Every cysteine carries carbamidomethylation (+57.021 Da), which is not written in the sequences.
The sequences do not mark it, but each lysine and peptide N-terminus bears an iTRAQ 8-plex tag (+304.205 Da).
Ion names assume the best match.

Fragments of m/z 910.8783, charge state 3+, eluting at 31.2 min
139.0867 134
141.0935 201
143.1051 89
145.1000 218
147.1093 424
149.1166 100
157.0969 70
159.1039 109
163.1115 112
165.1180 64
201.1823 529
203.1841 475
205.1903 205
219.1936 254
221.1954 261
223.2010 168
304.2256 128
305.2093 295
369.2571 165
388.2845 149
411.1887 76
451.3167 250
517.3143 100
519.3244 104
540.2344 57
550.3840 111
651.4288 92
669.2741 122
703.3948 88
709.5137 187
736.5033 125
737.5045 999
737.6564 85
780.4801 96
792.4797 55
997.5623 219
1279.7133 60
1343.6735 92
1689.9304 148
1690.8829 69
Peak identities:
b1 737.50
whole tag 305.21
y1 451.32
y12++ 997.56
a1 709.51
b1++ 369.26
PPTDEE internal 669.27
y2 550.38
y4 780.48
y3 651.43
b7++ 703.39
PPTD internal 411.19
y8++ 792.48
Candidate sequences:
1. KPPTDEELKETVK (99%)
Mods: only the fixed ones | Calculated mass: 2729.6250 Da | Backbone bonds with an ion: 7 of 12 | From protein: Protein DEK (DEK, A0A452G972) | Position in protein: 321-333 | Neutral mass: 2729.613 Da | Order taken from the database: P2-D5, L8-K9

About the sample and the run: The sample derives from Capra hircus. Experimental condition: strain: Anhui white goat; material: ovary; itraq mix: prepubertal and pubertal ovaries. Protease used: trypsin. MS used: Q Exactive HF.